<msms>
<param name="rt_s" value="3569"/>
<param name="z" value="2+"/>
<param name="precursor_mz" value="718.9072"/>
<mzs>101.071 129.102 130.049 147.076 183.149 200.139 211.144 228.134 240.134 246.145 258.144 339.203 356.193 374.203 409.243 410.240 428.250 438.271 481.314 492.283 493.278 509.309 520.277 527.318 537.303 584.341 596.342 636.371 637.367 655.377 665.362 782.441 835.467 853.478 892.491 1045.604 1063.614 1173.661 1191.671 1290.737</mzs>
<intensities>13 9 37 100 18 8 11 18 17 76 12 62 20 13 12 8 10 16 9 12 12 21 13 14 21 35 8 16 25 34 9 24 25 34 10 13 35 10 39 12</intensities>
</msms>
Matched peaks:
147.076,y1
246.145,y2
374.203,y3
584.341,y5
782.441,y7
258.144,b2
428.250,b4
527.318,b5
655.377,b6
853.478,b8
1063.614,b10
1191.671,b11
596.342,b11^2+
1290.737,b12
130.049,y1-NH3
228.134,y2-H2O
356.193,y3-H2O
892.491,y8-H2O
240.134,b2-H2O
410.240,b4-H2O
509.309,b5-H2O
637.367,b6-H2O
835.467,b8-H2O
1045.604,b10-H2O
1173.661,b11-H2O
183.149,int PI-CO
211.144,int PI
339.203,int PIQ
409.243,int PTPI
438.271,int IVQP
537.303,int PTPIQ
636.371,int PTPIQV
101.071,imm(Q)
Peptide: EKGIVQPTPIQVQ (0.99)
Modifications: none; Formula: C64H109N17O20; Calculated mass: 1435.8035 Da; Precursor mass error: -2.5 ppm; Matched intensity: 92%; Bond coverage: 8 of 12; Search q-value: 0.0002; From protein: DEAD-box ATP-dependent RNA helicase 35 (RH35, Q9LU46); Organism: Arabidopsis thaliana; Specificity: one end was not made by the enzyme; Order not shown by the fragments: E1-K2, G3-I4, P7-T8, P9-I10

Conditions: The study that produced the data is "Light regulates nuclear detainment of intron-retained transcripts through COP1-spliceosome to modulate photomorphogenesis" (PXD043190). In terms of species, the sample is from Arabidopsis thaliana. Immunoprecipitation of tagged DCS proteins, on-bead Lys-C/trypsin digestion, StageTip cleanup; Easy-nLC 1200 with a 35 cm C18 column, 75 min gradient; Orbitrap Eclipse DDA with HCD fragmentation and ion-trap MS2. Recorded for this sample: genotype: DCS2 overexpression (YFP tag); treatment: immunoprecipitation bait DCS2 (YFP tag). The enzyme used for digestion was trypsin. Precursor fragmentation: HCD.